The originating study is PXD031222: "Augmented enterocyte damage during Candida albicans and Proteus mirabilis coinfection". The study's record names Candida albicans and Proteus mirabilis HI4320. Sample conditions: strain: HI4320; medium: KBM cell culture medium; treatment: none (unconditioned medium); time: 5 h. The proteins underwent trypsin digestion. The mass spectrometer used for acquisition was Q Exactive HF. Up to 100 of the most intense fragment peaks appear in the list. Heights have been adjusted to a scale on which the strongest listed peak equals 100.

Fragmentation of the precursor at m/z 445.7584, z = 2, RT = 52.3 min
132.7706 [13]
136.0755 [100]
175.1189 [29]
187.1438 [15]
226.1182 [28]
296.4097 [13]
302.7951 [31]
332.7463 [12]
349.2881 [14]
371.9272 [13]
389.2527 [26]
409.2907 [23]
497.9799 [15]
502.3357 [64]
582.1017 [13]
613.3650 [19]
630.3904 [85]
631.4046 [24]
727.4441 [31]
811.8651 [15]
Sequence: YPQLTIR [confident, 99%]
Modified residues: none | Monoisotopic mass: 889.5022 Da | Mass error: +0.1 ppm | Cleavages seen: 5 of 6 | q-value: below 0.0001 | Measured neutral mass: 889.502 Da | Residues the ladder does not order: T5-I6
Labelled peaks:
175.1189 → y1
389.2527 → y3
502.3357 → y4
630.3904 → y5
727.4441 → y6
613.3650 → y5-NH3
226.1182 → PQ internal
136.0755 → Imm-Y